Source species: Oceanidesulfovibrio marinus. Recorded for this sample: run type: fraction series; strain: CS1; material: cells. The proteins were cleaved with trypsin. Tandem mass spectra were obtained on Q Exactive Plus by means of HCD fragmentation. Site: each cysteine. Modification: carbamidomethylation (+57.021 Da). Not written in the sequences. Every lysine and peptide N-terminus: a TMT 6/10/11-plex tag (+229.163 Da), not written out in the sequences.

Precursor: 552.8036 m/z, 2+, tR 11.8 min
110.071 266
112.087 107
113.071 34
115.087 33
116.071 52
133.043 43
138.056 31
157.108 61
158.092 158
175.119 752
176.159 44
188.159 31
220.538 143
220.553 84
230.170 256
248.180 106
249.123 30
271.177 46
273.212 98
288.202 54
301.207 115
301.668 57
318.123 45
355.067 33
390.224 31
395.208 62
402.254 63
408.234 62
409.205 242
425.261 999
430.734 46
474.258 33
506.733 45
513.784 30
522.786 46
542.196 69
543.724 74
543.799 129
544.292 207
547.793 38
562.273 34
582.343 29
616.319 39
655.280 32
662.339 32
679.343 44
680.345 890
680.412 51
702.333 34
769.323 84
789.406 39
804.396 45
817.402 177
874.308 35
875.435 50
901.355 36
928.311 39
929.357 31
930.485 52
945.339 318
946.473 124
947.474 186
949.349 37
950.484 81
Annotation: 175.12 y1 +R, 288.20 y2 +L, 425.26 y3 +H, 804.40 y6 +TYD, 301.21 b1 +A, 402.25 b2 +T, 680.35 b4 +YD, 817.40 b5 +H, 409.21 b5++, 930.49 b6 +L, 157.11 y1-H2O, 158.09 y1-NH3, 271.18 y2-NH3, 408.23 y3-NH3, 662.34 b4-H2O, 273.21 a1, 789.41 a5, 543.80 precursor-H2O++, 544.29 precursor-NH3++, 110.07 imm. H, 112.09 imm. R-NH3, 230.17 intact tag
Sequences that fit:
1) ATYDHLR 90%
Mods: only the fixed ones | Molecular formula: C46[13C]4H78N13[15N]O14 | Monoisotopic mass: 1103.5926 Da | Error: -0.0 ppm | Explained intensity: 66% | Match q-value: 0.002 | Observed mass: 1103.593 Da